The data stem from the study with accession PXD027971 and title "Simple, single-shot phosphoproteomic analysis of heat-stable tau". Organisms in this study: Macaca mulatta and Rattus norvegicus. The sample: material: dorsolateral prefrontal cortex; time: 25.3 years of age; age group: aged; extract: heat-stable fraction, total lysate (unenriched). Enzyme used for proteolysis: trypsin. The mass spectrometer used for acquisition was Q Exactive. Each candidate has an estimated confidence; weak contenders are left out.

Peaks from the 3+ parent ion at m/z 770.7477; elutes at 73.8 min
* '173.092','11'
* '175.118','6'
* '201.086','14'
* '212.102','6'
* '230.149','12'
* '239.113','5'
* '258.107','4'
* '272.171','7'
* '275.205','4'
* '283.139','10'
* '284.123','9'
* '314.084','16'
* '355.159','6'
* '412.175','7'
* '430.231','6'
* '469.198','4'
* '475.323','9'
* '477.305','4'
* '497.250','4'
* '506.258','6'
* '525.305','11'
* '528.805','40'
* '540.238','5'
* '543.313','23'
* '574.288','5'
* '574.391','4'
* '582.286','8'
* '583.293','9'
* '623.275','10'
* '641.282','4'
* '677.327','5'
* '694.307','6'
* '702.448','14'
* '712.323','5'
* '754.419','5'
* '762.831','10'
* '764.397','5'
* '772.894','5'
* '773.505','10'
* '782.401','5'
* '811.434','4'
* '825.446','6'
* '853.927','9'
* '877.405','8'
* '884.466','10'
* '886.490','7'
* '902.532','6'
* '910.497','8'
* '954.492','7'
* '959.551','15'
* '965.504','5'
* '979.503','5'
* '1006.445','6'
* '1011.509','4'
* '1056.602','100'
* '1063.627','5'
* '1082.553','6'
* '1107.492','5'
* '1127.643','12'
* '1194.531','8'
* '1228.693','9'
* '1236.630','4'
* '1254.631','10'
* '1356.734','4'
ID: AETKLPGQEGATAPGEAGAVSLKK
Confidence: near certain
Chemical formula: C99H168N28O35
Calculated mass: 2309.2227 Da
Precursor mass error: -0.6 ppm
Intensity explained: 66%
Bond coverage: 15 of 23
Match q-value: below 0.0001
Taxon: Macaca mulatta
Neutral mass: 2309.221 Da
Order not shown by the fragments: A1-E2, T3-K4, P6-Q8, E16-A17, G18-A19, S21-L22
Ion assignments:
275.205 → y2
475.323 → y4
574.391 → y5
702.448 → y7
902.532 → y9
959.551 → y10
1056.602 → y11
528.805 → y11^2+
1127.643 → y12
1228.693 → y13
1356.734 → y15
884.466 → y19^2+
201.086 → b2
430.231 → b4
543.313 → b5
825.446 → b8
954.492 → b9
1011.509 → b10
506.258 → b10^2+
1082.553 → b11
1254.631 → b13
284.123 → b3-H2O
525.305 → b5-H2O
497.250 → b10-H2O^2+
583.293 → b12-H2O^2+
1236.630 → b13-H2O
173.092 → a2
230.149 → int(TK)
258.107 → int(QE)
283.139 → int(PGQ)
355.159 → int(APGE)
540.238 → int(PGQEGA)